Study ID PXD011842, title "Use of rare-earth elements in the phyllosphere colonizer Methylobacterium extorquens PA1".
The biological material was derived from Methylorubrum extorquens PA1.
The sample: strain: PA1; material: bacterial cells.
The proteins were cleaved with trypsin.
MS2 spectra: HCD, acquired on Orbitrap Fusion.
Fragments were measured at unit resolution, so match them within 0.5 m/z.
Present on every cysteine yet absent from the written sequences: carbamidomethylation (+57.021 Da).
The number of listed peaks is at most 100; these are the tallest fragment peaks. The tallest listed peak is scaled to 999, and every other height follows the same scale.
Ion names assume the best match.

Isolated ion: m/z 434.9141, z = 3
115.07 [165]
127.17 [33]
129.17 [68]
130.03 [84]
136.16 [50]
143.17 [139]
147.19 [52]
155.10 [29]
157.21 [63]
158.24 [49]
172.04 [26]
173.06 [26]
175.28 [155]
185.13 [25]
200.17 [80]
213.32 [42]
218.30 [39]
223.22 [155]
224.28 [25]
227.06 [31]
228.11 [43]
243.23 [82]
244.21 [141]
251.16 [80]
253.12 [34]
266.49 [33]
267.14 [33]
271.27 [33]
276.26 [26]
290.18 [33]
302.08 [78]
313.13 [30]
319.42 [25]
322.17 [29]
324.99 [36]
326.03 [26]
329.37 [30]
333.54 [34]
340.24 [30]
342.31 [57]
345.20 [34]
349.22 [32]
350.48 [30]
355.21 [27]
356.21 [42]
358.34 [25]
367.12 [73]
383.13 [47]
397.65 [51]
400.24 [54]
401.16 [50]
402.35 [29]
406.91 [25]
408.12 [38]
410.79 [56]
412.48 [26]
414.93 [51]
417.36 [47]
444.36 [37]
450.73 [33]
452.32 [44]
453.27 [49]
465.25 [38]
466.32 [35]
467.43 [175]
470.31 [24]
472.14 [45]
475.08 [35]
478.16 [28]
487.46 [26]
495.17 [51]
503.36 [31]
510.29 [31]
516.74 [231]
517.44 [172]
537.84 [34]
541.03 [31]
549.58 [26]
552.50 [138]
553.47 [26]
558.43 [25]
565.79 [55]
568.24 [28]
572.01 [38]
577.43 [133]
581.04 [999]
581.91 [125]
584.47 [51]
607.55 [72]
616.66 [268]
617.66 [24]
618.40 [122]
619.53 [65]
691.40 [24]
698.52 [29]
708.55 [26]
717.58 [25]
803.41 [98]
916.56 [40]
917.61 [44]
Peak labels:
y1	175.28
y5	577.43
y8 2+	467.43
y9 2+	516.74
y11 2+	581.04
y12 2+	616.66
b2	143.17
b3	200.17
b4	271.27
y7-NH3	803.41
a2	115.07
a4	243.23
y10 2+ or b7-H2O	552.50
immonium Y	136.16
Best candidate: AAGAVLSRPAAYR - 99%
PTMs: none
Molecular formula: C57H95N19O16
Backbone bonds with an ion: 7 of 12
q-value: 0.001
Precursor neutral mass: 1301.720 Da
Order not shown by the fragments: L6-R8, P9-Y12